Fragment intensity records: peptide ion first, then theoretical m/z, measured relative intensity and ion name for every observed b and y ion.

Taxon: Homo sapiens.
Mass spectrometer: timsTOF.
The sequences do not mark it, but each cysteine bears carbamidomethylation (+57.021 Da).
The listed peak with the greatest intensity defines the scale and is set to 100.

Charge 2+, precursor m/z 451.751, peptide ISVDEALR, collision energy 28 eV
288.203 (19) <y(2)>
359.240 (14) <y(3)>
488.283 (25) <y(4)>
603.310 (65) <y(5)>
615.298 (10) <b(6)>
702.378 (95) <y(6)>
789.410 (100) <y(7)>

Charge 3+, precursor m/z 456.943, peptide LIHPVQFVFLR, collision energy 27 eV
288.203 (51) <y(2)>
364.234 (36) <b(3)>
435.271 (41) <y(3)>
534.340 (26) <y(4)>
571.827 (57) <y(9)++>
681.408 (100) <y(5)>
688.414 (28) <b(6)>
835.482 (11) <b(7)>
1005.588 (41) <y(8)>

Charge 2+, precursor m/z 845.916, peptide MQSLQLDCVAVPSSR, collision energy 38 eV
260.106 (7) <b(2)>
347.138 (9) <b(3)>
349.183 (13) <y(3)>
446.236 (100) <y(4)>
460.222 (8) <b(4)>
545.304 (15) <y(5)>
588.281 (15) <b(5)>
616.341 (24) <y(6)>
701.365 (8) <b(6)>
715.410 (13) <y(7)>
816.392 (4) <b(7)>
875.440 (13) <y(8)>
976.423 (19) <b(8)>
990.467 (7) <y(9)>
1075.491 (5) <b(9)>
1103.551 (7) <y(10)>
1146.528 (8) <b(10)>
1231.610 (15) <y(11)>
1245.597 (5) <b(11)>
1342.649 (5) <b(12)>
1431.726 (5) <y(13)>

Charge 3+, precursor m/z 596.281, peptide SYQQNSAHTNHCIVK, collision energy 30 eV
246.181 (12) <y(2)>
251.103 (20) <b(2)>
379.161 (20) <b(3)>
436.226 (28) <y(7)++>
504.756 (27) <y(8)++>
507.220 (15) <b(4)>
519.296 (39) <y(4)>
540.274 (19) <y(9)++>
583.790 (25) <y(10)++>
621.263 (12) <b(5)>
634.774 (20) <b(11)++>
640.812 (6) <y(11)++>
656.355 (14) <y(5)>
704.841 (100) <y(12)++>
708.295 (7) <b(6)>
768.870 (81) <y(13)++>
770.398 (16) <y(6)>
771.331 (18) <b(13)++>
779.332 (17) <b(7)>
820.865 (28) <b(14)++>
850.402 (29) <y(14)++>
871.445 (29) <y(7)>
1008.504 (20) <y(8)>
1079.542 (9) <y(9)>
1131.481 (12) <b(10)>
1166.573 (9) <y(10)>
1280.616 (6) <y(11)>

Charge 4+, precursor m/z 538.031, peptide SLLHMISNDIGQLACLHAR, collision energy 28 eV
383.215 (43) <y(3)>
451.266 (57) <b(4)>
496.299 (38) <y(4)>
506.250 (59) <b(9)++>
513.269 (92) <y(9)++>
569.811 (95) <y(10)++>
582.307 (70) <b(5)>
627.325 (100) <y(11)++>
656.330 (54) <y(5)>
695.391 (55) <b(6)>
727.367 (66) <y(6)>
782.423 (61) <b(7)>
827.408 (35) <b(15)++>
840.451 (65) <y(7)>
896.466 (30) <b(8)>
952.479 (67) <b(17)++>
1011.493 (39) <b(9)>

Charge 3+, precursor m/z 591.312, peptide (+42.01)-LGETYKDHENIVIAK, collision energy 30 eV
218.150 (47) <y(2)>
331.234 (41) <y(3)>
342.166 (25) <b(3)>
425.203 (24) <b(7)++>
430.302 (14) <y(4)>
443.214 (24) <b(4)>
462.269 (88) <y(8)++>
493.733 (19) <b(8)++>
519.783 (56) <y(9)++>
543.386 (43) <y(5)>
558.254 (32) <b(9)++>
583.830 (100) <y(10)++>
606.277 (34) <b(5)>
615.275 (69) <b(10)++>
657.429 (43) <y(6)>
665.362 (54) <y(11)++>
671.817 (42) <b(11)++>
715.886 (67) <y(12)++>
721.352 (24) <b(12)++>
734.372 (37) <b(6)>
777.894 (35) <b(13)++>
780.407 (86) <y(13)++>
786.472 (28) <y(7)>
808.918 (51) <y(14)++>
849.399 (19) <b(7)>
923.531 (42) <y(8)>
1038.558 (46) <y(9)>
1229.543 (45) <b(10)>
1342.627 (11) <b(11)>

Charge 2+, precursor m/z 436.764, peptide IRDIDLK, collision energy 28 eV
260.197 (4) <y(2)>
270.192 (6) <b(2)>
375.224 (4) <y(3)>
385.219 (5) <b(3)>
488.308 (2) <y(4)>
498.303 (8) <b(4)>
603.335 (4) <y(5)>
613.330 (100) <b(5)>
726.414 (10) <b(6)>
759.436 (3) <y(6)>

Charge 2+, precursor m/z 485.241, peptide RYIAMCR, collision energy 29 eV
320.172 (36) <b(2)>
335.150 (28) <y(2)>
433.256 (54) <b(3)>
466.190 (50) <y(3)>
504.293 (92) <b(4)>
537.227 (73) <y(4)>
635.333 (100) <b(5)>
650.311 (72) <y(5)>
795.364 (26) <b(6)>
813.375 (18) <y(6)>

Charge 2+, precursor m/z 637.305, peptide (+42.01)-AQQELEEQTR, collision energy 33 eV
242.114 (70) <b(2)>
276.167 (50) <y(2)>
370.172 (33) <b(3)>
404.225 (62) <y(3)>
499.215 (37) <b(4)>
533.268 (39) <y(4)>
612.299 (94) <b(5)>
662.310 (100) <y(5)>
741.341 (26) <b(6)>
775.394 (68) <y(6)>
904.437 (94) <y(7)>
1032.496 (67) <y(8)>
1160.554 (24) <y(9)>

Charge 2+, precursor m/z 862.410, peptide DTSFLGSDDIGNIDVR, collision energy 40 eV
274.187 (29) <y(2)>
304.114 (30) <b(3)>
389.214 (41) <y(3)>
451.182 (19) <b(4)>
502.298 (16) <y(4)>
564.266 (33) <b(5)>
616.341 (33) <y(5)>
621.288 (22) <b(6)>
673.363 (49) <y(6)>
708.320 (23) <b(7)>
786.447 (17) <y(7)>
823.347 (11) <b(8)>
901.474 (13) <y(8)>
938.374 (15) <b(9)>
1016.501 (15) <y(9)>
1051.458 (16) <b(10)>
1103.533 (11) <y(10)>
1108.479 (12) <b(11)>
1160.554 (100) <y(11)>
1222.522 (12) <b(12)>
1273.638 (18) <y(12)>
1335.606 (12) <b(13)>
1420.707 (11) <y(13)>

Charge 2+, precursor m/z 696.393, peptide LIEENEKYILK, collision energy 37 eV
227.175 (100) <b(2)>
356.218 (55) <b(3)>
485.261 (59) <b(4)>
536.344 (83) <y(4)>
599.304 (39) <b(5)>
664.439 (48) <y(5)>
793.482 (42) <y(6)>
907.525 (48) <y(7)>
1019.504 (67) <b(8)>
1036.567 (24) <y(8)>
1132.589 (37) <b(9)>
1165.610 (95) <y(9)>
1245.672 (39) <b(10)>

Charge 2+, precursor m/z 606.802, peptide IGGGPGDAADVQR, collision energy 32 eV
402.246 (49) <y(3)>
439.230 (42) <b(6)>
517.273 (100) <y(4)>
554.257 (52) <b(7)>
588.310 (67) <y(5)>
659.347 (42) <y(6)>
774.374 (41) <y(7)>
831.396 (41) <y(8)>
928.448 (24) <y(9)>
985.470 (28) <y(10)>
1042.491 (27) <y(11)>
1099.513 (30) <y(12)>

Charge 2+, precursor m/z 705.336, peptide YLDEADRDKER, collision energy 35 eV
432.257 (100) <y(3)>
521.224 (53) <b(4)>
547.283 (98) <y(4)>
592.261 (54) <b(5)>
707.288 (66) <b(6)>
978.416 (99) <b(8)>
1106.511 (80) <b(9)>
1133.518 (59) <y(9)>
1235.554 (86) <b(10)>

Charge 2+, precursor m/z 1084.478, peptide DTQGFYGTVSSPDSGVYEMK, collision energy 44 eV
345.140 (72) <b(3)>
402.162 (40) <b(4)>
407.196 (100) <y(3)>
549.230 (80) <b(5)>
570.259 (37) <y(4)>
712.294 (35) <b(6)>
726.349 (84) <y(6)>
769.315 (58) <b(7)>
870.363 (42) <b(8)>
969.431 (59) <b(9)>
1025.461 (40) <y(9)>
1056.463 (55) <b(10)>
1112.493 (60) <y(10)>
1143.495 (95) <b(11)>
1199.525 (73) <y(11)>
1456.662 (51) <y(14)>
1598.697 (34) <b(16)>